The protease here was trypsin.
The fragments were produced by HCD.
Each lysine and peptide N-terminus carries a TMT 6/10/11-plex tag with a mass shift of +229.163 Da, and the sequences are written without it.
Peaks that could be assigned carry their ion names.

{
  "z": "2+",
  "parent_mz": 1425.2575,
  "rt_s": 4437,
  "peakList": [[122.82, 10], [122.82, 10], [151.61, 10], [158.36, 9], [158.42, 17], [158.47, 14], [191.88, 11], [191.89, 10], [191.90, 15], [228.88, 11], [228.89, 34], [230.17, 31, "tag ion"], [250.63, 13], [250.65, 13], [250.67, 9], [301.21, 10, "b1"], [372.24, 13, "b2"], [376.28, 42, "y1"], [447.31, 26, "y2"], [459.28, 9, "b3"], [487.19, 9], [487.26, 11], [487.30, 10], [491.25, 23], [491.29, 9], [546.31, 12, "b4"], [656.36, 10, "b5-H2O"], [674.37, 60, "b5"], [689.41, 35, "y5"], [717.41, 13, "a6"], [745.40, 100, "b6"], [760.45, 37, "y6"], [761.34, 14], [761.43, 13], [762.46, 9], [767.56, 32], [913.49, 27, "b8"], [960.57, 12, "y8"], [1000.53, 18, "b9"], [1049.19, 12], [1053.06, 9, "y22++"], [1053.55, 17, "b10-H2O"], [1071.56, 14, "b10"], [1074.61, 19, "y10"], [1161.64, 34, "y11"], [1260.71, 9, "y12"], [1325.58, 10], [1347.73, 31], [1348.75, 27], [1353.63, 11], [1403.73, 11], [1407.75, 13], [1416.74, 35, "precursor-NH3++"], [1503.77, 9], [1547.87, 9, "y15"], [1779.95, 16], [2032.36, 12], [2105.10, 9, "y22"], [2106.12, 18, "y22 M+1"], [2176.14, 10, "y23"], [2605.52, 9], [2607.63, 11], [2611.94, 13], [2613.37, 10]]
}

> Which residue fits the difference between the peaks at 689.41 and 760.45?
Difference 71.04, in line with alanine (A) (residue mass 71.04).

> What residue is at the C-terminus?
Lysine, symbol K.

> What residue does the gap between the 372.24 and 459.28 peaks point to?
With a residue mass of 87.03, serine (S) matches the gap of 87.04.

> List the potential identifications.
AASSQAPASAGSSTVSVSGGSIAGNAAK (high)

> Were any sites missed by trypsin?
There are none.

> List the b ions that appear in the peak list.
b1, b2, b3, b4, b5, b6, b8, b9 and b10.